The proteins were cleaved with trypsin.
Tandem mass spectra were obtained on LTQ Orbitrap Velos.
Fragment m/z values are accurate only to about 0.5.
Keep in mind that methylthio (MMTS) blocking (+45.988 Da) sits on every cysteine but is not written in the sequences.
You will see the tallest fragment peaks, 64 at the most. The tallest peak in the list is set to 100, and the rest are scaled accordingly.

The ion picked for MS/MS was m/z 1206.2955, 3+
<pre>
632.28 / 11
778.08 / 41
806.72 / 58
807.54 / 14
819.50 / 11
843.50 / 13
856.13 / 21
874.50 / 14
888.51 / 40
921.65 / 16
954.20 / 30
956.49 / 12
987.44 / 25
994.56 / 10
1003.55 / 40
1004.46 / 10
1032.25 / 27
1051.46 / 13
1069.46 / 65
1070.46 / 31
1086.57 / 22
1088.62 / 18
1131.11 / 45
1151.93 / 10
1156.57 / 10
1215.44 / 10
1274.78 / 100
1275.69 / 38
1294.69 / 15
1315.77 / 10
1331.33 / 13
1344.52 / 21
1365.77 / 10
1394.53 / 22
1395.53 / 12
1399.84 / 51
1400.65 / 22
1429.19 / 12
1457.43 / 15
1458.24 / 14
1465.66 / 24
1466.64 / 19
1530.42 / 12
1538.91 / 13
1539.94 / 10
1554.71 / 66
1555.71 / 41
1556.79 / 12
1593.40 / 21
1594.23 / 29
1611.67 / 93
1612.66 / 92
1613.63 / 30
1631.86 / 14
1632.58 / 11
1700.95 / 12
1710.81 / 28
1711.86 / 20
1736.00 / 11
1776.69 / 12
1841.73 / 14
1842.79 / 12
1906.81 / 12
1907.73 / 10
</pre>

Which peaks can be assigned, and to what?
632.28: y6; 987.44: y9; 1086.57: y10; 1215.44: y11; 1344.52: y12; 1554.71: y14; 778.08: y14 2+; 1611.67: y15; 1710.81: y16; 856.13: y16 2+; 1841.73: y17; 921.65: y17 2+; 1274.78: y23 2+; 1331.33: y24 2+; 1399.84: y25 2+; 1457.43: y26 2+; 1538.91: y27 2+; 1631.86: y29 2+; 1131.11: y30 3+; 956.49: b8; 1069.46: b9; 1394.53: b12; 1465.66: b13; 1906.81: b16; 954.20: b16 2+; 1003.55: b17 2+; 1032.25: b18 2+; 1315.77: b23 2+; 1429.19: b25 2+; 1593.40: b28 2+; 1736.00: b31 2+; 1594.23: y28-H2O 2+; 1051.46: b9-H2O; 806.72: b14 2+ or y15 2+; 888.51: y8 or b15 2+; 994.56: b17-H2O 2+ or y18-NH3 2+; 1070.46: b9 isotope; 1395.53: b12 isotope; 1466.64: b13 isotope; 1555.71: y14 isotope; 1711.86: y16 isotope; 1842.79: y17 isotope; 1907.73: b16 isotope

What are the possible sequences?
ILKGEYDHLPEVAFYMVGPIEEVVQKAETLAK - 90%